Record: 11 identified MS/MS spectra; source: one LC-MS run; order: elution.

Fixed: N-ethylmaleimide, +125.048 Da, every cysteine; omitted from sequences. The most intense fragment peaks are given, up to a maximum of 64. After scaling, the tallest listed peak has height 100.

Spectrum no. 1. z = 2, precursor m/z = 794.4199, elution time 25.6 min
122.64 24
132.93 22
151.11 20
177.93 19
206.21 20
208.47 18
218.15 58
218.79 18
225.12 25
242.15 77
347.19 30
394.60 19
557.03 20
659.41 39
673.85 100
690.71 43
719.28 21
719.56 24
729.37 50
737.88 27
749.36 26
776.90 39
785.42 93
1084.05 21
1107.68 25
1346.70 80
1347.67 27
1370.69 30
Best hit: IQSQNDKDKLAEAK 90%
Peaks accounted for: 218.15: y2 | 225.12: b2-17 | 242.15: b2 | 347.19: y3 | 659.41: y6 | 673.85: y12^2+ | 729.37: y13-17^2+ | 737.88: y13^2+ | 785.42: precursor-18^2+ | 1346.70: y12 | 1370.69: b12

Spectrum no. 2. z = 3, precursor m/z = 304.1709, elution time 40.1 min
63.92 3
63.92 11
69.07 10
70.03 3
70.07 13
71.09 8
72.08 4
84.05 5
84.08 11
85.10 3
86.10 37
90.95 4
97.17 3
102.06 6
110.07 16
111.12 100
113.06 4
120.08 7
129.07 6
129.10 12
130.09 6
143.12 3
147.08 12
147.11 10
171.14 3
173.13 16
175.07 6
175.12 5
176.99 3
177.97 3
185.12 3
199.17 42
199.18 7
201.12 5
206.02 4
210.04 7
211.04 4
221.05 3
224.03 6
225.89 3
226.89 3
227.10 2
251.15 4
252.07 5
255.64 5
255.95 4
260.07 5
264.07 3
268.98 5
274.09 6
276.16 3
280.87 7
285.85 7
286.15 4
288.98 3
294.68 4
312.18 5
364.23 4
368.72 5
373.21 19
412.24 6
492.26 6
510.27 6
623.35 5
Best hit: SSLLHPEK 99%
Peaks accounted for: 70.07: immonium P | 84.05: immonium E-18 | 84.08: immonium K-17 | 86.10: immonium L/I | 102.06: immonium E | 110.07: immonium H | 129.10: y1-18 | 130.09: y1-17 | 147.08: a2 | 147.11: y1 | 175.07: b2 | 255.64: y4^2+ | 276.16: y2 | 312.18: y5^2+ | 364.23: int. LLH | 368.72: y6^2+ | 373.21: y3 | 412.24: y7^2+ | 492.26: y4-18 | 510.27: y4 | 623.35: y5

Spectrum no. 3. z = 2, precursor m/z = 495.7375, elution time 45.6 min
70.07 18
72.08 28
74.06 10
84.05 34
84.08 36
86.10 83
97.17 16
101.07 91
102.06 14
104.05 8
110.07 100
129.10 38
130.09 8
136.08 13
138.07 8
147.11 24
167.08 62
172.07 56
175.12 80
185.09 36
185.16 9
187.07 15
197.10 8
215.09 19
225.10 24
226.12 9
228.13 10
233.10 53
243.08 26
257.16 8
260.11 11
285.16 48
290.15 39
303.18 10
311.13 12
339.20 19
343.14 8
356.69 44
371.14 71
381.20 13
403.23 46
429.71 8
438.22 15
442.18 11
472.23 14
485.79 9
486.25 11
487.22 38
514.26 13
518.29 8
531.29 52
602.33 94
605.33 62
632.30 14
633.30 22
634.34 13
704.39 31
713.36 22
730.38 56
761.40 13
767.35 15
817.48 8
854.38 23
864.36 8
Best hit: EMQAQLDR 99%
Peaks accounted for: 84.05: immonium E-18 | 86.10: immonium L/I | 101.07: immonium Q | 102.06: a1 | 104.05: immonium M | 175.12: y1 | 233.10: a2 | 243.08: b2-18 | 260.11: int. MQ | 290.15: y2 | 356.69: y6-18^2+ | 371.14: b3-18 | 403.23: y3 | 442.18: b4-18 | 487.22: precursor-17^2+ | 514.26: y4-17 | 531.29: y4 | 602.33: y5 | 713.36: y6-17 | 730.38: y6
Likely interfering peptide: GNLVSSGQVK, charge 2, m/z 494.78; its peaks: 147.11: y1 | 172.07: b2 | 285.16: b3 | 518.29: y5 | 605.33: y6 | 704.39: y7 | 817.48: y8

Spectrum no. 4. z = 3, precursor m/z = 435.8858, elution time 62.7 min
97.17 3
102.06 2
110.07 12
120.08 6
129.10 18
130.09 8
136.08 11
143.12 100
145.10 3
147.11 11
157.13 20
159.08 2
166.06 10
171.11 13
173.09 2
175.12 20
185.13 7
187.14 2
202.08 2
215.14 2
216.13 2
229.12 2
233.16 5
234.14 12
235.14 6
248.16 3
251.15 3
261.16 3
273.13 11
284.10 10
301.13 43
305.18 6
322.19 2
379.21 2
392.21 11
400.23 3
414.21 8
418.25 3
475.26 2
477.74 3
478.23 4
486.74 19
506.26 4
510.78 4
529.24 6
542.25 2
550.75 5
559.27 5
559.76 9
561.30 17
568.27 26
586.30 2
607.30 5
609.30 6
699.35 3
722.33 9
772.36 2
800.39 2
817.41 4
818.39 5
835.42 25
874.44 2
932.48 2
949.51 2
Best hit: GIYHLDTNSASK 99%
Peaks accounted for: 110.07: immonium H | 129.10: y1-18 | 130.09: y1-17 | 136.08: immonium Y | 143.12: a2 | 147.11: y1 | 159.08: int. SA | 171.11: b2 | 202.08: int. NS | 216.13: y2-18 | 229.12: int. LD | 234.14: y2 | 251.15: int. HL | 273.13: int. YH-28 | 301.13: int. YH | 305.18: y3 | 392.21: y4 | 414.21: int. IYH | 477.74: y9-18^2+ | 478.23: y9-17^2+ | 486.74: y9^2+ | 506.26: y5 | 529.24: int. YHLD | 559.27: y10-18^2+ | 559.76: y10-17^2+ | 568.27: y10^2+ | 607.30: y6 | 699.35: b6 | 722.33: y7 | 800.39: b7 | 817.41: y8-18 | 818.39: y8-17 | 835.42: y8

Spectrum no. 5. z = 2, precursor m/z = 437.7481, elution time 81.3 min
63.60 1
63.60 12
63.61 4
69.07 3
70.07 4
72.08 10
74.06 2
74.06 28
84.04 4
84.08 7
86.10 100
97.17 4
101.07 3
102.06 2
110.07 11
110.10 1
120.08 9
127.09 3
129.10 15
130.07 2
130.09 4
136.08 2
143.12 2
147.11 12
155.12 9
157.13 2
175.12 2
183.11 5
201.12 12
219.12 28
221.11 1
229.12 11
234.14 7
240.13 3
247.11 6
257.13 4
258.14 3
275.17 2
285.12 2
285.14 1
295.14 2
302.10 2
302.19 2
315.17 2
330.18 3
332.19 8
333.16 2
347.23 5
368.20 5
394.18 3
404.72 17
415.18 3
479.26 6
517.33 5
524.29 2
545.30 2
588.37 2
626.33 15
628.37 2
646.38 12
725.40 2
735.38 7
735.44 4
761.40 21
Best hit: IDEGLLSK 99%
Peaks accounted for: 84.04: immonium E-18 | 84.08: immonium K-17 | 86.10: immonium L/I | 102.06: immonium E | 129.10: y1-18 | 130.09: y1-17 | 147.11: y1 | 201.12: a2 | 229.12: b2 | 234.14: y2 | 302.10: int. DEG | 347.23: y3 | 415.18: b4 | 517.33: y5 | 628.37: y6-18 | 646.38: y6 | 761.40: y7
Likely interfering peptide: M[Oxidation]VFFGQK, charge 2, m/z 436.72; its peaks: 247.11: b2 | 275.17: y2 | 332.19: y3 | 394.18: b3 | 479.26: y4 | 626.33: y5 | 725.40: y6

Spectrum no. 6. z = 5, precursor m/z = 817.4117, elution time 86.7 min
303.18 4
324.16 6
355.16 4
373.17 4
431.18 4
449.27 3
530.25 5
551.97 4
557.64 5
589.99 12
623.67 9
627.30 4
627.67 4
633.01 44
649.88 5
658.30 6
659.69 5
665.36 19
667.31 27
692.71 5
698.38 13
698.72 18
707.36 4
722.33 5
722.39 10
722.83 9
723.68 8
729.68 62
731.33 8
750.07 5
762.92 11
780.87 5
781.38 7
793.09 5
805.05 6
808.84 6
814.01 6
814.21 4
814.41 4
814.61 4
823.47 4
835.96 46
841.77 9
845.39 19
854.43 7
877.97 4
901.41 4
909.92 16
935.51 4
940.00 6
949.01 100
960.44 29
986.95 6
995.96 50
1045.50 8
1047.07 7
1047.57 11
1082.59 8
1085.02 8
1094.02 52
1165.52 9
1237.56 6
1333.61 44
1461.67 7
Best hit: AATEPKPKPVEKPAPEPEPVATEEVQPAAEEEEEKSSK 90%
Peaks accounted for: 324.16: int. PEP | 355.16: b4-18 | 373.17: b4 | 431.18: int. ATEE | 449.27: y4 | 557.64: b16^3+ | 589.99: b17^3+ | 627.30: int. PVATEE | 633.01: b18^3+ | 658.30: y12-18^2+ | 665.36: b19^3+ | 667.31: y12^2+ | 698.38: b20^3+ | 698.72: b20^3+ iso1 | 707.36: y6 | 722.33: y13-18^2+ | 722.83: y13-17^2+ | 729.68: y20^3+ | 731.33: y13^2+ | 762.92: b15-17^2+ | 780.87: y14^2+ | 781.38: y14^2+ iso1 | 805.05: y22^3+ | 814.01: precursor-17^5+ | 814.21: precursor-17^5+ iso1 | 814.41: precursor-17^5+ iso2 | 814.61: precursor-17^5+ iso3 | 823.47: b8 | 835.96: b16^2+ | 841.77: b24^3+ | 845.39: y15^2+ | 901.41: y16-17^2+ | 909.92: y16^2+ | 940.00: b18-18^2+ | 949.01: b18^2+ | 960.44: y17^2+ | 986.95: y18-18^2+ | 995.96: y18^2+ | 1045.50: y19^2+ | 1047.07: b20^2+ | 1047.57: b20^2+ iso1 | 1082.59: b21^2+ | 1085.02: y20-18^2+ | 1094.02: y20^2+ | 1165.52: y10 | 1333.61: y12 | 1461.67: y13

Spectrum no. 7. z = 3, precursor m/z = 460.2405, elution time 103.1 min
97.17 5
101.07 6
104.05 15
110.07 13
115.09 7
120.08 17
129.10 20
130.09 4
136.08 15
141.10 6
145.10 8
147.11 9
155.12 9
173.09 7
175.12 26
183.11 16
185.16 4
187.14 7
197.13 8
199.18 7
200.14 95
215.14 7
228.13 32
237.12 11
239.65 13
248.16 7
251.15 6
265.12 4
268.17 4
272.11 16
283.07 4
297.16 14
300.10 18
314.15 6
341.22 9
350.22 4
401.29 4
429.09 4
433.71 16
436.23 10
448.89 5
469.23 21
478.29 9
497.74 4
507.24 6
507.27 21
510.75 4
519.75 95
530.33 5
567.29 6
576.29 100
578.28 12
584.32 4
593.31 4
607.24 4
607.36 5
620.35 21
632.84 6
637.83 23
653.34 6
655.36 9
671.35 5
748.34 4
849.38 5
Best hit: NLITATGDDFRR 99%
Peaks accounted for: 120.08: immonium F | 145.10: int. TA-28 | 173.09: int. TA | 175.12: y1 | 187.14: int. IT-28 | 197.13: int. IT-18 | 200.14: a2 | 215.14: int. IT | 228.13: b2 | 239.65: y3^2+ | 297.16: y4^2+ | 341.22: b3 | 433.71: y7^2+ | 469.23: y8^2+ | 478.29: y3 | 510.75: y9-18^2+ | 519.75: y9^2+ | 567.29: y10-18^2+ | 576.29: y10^2+ | 593.31: y4 | 632.84: y11^2+ | 748.34: y6-17 | 849.38: y7-17
Likely interfering peptide: IHVSFSMAGSDTK, charge 3, m/z 460.56; its peaks: 147.11: y1 | 248.16: y2 | 251.15: b2 | 350.22: b3 | 507.24: y5 | 578.28: y6 | 584.32: b5 | 671.35: b6

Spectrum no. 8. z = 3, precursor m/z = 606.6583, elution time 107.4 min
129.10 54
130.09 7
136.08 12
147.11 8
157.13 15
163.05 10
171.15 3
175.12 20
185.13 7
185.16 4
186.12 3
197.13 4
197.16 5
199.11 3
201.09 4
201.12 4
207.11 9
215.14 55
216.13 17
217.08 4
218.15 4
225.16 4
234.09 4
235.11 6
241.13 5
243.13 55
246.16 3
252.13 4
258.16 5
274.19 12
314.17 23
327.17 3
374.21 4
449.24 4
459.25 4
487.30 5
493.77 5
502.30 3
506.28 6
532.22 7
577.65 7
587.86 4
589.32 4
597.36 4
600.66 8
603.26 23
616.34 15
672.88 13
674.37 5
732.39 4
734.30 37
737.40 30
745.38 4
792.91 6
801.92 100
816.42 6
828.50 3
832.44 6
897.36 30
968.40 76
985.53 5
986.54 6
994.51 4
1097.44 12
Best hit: SKEEITRLETEVEVR 99%
Peaks accounted for: 175.12: y1 | 199.11: b2-17 | 216.13: b2 | 274.19: y2 | 327.17: b3-18 | 502.30: y4 | 577.65: y14^3+ | 600.66: precursor-18^3+ | 616.34: y10^2+ | 672.88: y11^2+ | 732.39: y6 | 737.40: y12^2+ | 792.91: y13-18^2+ | 801.92: y13^2+
Likely interfering peptide: LEAYMACER, charge 2, m/z 605.76; its peaks: 243.13: b2 | 314.17: b3 | 532.22: y3 | 603.26: y4 | 734.30: y5 | 897.36: y6 | 968.40: y7 | 1097.44: y8

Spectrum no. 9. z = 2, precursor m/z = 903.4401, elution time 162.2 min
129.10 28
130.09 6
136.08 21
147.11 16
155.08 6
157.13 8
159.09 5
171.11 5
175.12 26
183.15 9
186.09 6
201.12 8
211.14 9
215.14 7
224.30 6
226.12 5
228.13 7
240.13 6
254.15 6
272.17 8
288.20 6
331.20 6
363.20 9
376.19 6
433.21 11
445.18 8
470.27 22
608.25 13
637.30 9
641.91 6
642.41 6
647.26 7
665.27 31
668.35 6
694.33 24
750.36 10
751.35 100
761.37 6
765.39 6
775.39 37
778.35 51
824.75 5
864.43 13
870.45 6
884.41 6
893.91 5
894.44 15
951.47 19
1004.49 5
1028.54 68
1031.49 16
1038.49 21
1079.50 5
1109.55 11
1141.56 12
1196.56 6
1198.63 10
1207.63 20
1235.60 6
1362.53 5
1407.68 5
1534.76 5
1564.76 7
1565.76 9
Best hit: CLEHGLPGVPVTDSTR 90%
Peaks accounted for: 175.12: y1 | 254.15: int. PGV | 363.20: y3 | 608.25: b4 | 647.26: b5-18 | 665.27: b5 | 668.35: y13^2+ | 750.36: a6 | 775.39: y7 | 778.35: b6 | 894.44: precursor-18^2+ | 1028.54: y10 | 1031.49: b9

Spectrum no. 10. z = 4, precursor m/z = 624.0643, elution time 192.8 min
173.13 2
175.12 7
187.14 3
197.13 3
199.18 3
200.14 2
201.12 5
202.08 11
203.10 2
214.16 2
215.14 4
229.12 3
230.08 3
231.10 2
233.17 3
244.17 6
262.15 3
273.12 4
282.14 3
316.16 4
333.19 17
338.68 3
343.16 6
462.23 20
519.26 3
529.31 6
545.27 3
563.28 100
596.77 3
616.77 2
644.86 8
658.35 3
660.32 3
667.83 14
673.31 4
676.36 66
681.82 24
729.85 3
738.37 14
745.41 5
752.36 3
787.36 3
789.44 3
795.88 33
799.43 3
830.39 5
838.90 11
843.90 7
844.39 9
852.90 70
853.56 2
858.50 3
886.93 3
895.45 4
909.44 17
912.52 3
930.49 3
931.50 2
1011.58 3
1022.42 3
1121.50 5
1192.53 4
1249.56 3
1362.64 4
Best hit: SNATDATSHHVAGIIDNIITEASR 99%
Peaks accounted for: 175.12: y1 | 187.14: int. IT-28 | 197.13: int. IT-18 | 201.12: int. ID-28 | 202.08: b2 | 203.10: int. TE-28 | 215.14: int. IT | 229.12: int. ID | 230.08: int. DN | 231.10: int. TE | 262.15: y2 | 273.12: b3 | 282.14: y5^2+ | 316.16: y3-17 | 333.19: y3 | 338.68: y6^2+ | 343.16: int. IDN | 462.23: y4 | 545.27: y5-18 | 563.28: y5 | 596.77: b12^2+ | 616.77: b13-17^2+ | 658.35: y6-18 | 673.31: b14-17^2+ | 676.36: y6 | 681.82: b14^2+ | 729.85: b15-17^2+ | 738.37: b15^2+ | 787.36: b16-17^2+ | 789.44: y7 | 795.88: b16^2+ | 843.90: b17-18^2+ | 844.39: b17-17^2+ | 852.90: b17^2+ | 909.44: b18^2+ | 1121.50: b11 | 1192.53: b12 | 1249.56: b13 | 1362.64: b14

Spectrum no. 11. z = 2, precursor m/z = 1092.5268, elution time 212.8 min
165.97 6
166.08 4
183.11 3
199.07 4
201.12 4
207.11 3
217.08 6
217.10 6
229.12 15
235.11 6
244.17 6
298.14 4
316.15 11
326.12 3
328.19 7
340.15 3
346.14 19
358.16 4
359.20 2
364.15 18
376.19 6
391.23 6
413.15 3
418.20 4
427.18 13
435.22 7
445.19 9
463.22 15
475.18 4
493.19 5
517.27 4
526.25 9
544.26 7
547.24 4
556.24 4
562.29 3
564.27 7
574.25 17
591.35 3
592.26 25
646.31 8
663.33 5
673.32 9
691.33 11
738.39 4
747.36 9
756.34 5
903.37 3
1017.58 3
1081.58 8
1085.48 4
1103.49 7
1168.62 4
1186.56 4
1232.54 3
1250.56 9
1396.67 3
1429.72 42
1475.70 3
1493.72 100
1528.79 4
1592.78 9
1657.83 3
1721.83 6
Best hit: FSEVEVPCSPFVM[Oxidation]TVFPK 99%
Peaks accounted for: 183.11: int. TV-18 | 199.07: int. SE-18 | 201.12: int. TV | 207.11: a2 | 217.08: int. SE | 217.10: b2-18 | 229.12: int. EV | 235.11: b2 | 244.17: y2 | 298.14: int. SEV-18 | 316.15: int. SEV | 326.12: int. PC | 328.19: int. VEV | 340.15: int. EVE-18 | 346.14: b3-18 | 358.16: int. EVE | 364.15: b3 | 391.23: y3 | 413.15: int. PCS | 435.22: a4 | 445.19: int. SEVE | 463.22: b4 | 564.27: a5 | 574.25: b5-18 | 591.35: y5 | 592.26: b5 | 663.33: a6 | 673.32: b6-18 | 691.33: b6 | 738.39: y6 | 747.36: y12^2+ | 756.34: int. PCSPFV | 1017.58: y9-64 | 1081.58: y9 | 1168.62: y10 | 1396.67: y11 | 1429.72: y12-64 | 1475.70: y12-18 | 1493.72: y12 | 1528.79: y13-64 | 1592.78: y13 | 1657.83: y14-64 | 1721.83: y14

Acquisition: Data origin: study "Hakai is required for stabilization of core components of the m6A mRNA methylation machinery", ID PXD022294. Species: Drosophila melanogaster. Sample details: strain: S2R+; material: cells; genotype: control knockdown (lacZ dsRNA). The digest was prepared with trypsin. The spectra come from Q Exactive Plus, and fragmentation was by HCD.